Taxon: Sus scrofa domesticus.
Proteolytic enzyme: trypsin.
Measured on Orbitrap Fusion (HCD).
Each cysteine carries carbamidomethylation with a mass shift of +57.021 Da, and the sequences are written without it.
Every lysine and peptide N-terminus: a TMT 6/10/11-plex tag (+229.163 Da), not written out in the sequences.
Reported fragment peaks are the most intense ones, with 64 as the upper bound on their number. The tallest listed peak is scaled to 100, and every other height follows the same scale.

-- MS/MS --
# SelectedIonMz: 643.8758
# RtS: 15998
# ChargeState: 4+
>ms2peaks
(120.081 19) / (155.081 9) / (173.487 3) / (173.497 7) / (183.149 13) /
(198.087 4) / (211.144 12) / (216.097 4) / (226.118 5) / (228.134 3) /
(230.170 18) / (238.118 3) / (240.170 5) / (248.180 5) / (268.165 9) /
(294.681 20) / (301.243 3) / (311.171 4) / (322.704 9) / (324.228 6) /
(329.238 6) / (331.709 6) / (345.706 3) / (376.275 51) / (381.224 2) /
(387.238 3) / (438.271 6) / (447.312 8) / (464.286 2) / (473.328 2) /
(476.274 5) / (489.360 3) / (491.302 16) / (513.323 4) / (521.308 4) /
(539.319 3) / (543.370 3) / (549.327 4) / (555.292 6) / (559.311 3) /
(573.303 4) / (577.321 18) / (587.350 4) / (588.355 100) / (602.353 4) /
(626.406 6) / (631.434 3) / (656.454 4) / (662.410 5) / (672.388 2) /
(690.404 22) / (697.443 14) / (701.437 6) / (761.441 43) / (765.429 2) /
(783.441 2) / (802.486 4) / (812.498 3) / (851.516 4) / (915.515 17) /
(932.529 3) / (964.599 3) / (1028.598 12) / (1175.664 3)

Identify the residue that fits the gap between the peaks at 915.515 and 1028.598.
The interval measures 113.083 and matches leucine or isoleucine (L/I), residue mass 113.084.

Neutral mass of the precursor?
Computed: 2571.474 Da. Method: (m/z − 1.00728) × 4.

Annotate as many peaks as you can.
376.275 [y1 +K], 491.302 [y2 +D], 588.355 [y3 +P], 294.681 [y3(2+)], 701.437 [y4 +L], 802.486 [y5 +T], 329.238 [b1 +V], 476.274 [b2 +M[Oxidation]], 577.321 [b3 +T], 690.404 [b4 +I], 761.441 [b5 +A], 915.515 [b7 +PG], 1028.598 [b8 +L], 1175.664 [b9 +F], 513.323 [b3-CH4SO], 559.311 [b3-H2O], 626.406 [b4-CH4SO], 672.388 [b4-H2O], 697.443 [b5-CH4SO], 851.516 [b7-CH4SO], 964.599 [b8-CH4SO], 301.243 [a1], 549.327 [a3], 662.410 [a4], 155.081 [internal PG], 183.149 [internal PL-CO], 198.087 [internal NT-H2O], 211.144 [internal PL], 216.097 [internal NT], 226.118 [internal APG], 228.134 [internal LN], 268.165 [internal PGL], 324.228 [internal PLL], 438.271 [internal PLLN], 539.319 [internal PLLNT], 573.303 [internal PGLFGT], 120.081 [F immonium], 230.170 [whole tag]

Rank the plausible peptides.
VM[Oxidation]TIAPGLFGTPLLNTLPDK
Conf.: secure

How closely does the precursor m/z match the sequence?
The calculated value is m/z 643.8761, and the resulting error is -0.4 ppm.

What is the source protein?
3-hydroxyacyl-CoA dehydrogenase type-2 (HSD17B10, A0A8D1WB63), residues 225 to 244.

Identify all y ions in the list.
y1, y2, y3, y4 and y5.

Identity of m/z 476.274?
m/z 476.274 = b2; the first 2 residues (VM), charge 1+.